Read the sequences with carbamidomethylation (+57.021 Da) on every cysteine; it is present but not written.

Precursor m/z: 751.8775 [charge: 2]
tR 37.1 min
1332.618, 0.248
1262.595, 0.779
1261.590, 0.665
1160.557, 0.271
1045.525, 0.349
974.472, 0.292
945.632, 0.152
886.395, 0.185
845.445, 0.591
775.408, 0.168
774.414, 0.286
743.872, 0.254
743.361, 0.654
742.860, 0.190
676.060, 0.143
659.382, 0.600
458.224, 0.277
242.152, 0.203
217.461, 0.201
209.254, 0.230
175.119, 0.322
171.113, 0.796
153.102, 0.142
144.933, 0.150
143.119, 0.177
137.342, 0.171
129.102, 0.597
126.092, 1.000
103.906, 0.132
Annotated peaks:
175.119 → y1
659.382 → y6
774.414 → y7
845.445 → y8
974.472 → y9
1045.525 → y10
1160.557 → y11
1261.590 → y12
1332.618 → y13
171.113 → b1
242.152 → b2
458.224 → b4
143.119 → a1
742.860 → precursor-H2O(2+)
743.361 → precursor-NH3(2+)
1262.595 → y12+i
Leading candidate: [Acetyl]-KATDAEADVASLNR
Match probability: 90%
Molecular formula: C61H103N19O25 | Monoisotopic mass: 1501.7373 Da | Intensity explained: 66% | Cleavages seen: 9 of 13 | Observed mass: 1501.740 Da

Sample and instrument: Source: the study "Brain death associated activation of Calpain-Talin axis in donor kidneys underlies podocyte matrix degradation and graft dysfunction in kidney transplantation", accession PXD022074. Sample origin: Homo sapiens. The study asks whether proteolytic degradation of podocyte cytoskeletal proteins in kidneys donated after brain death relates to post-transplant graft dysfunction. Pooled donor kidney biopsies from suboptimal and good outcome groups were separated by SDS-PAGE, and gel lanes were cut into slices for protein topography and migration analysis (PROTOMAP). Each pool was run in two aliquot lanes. Sample details: run type: fraction series; material: kidney cortex biopsy, pooled; fraction: gel slice 16. Cleaved with trypsin. Data were collected on Q Exactive HF.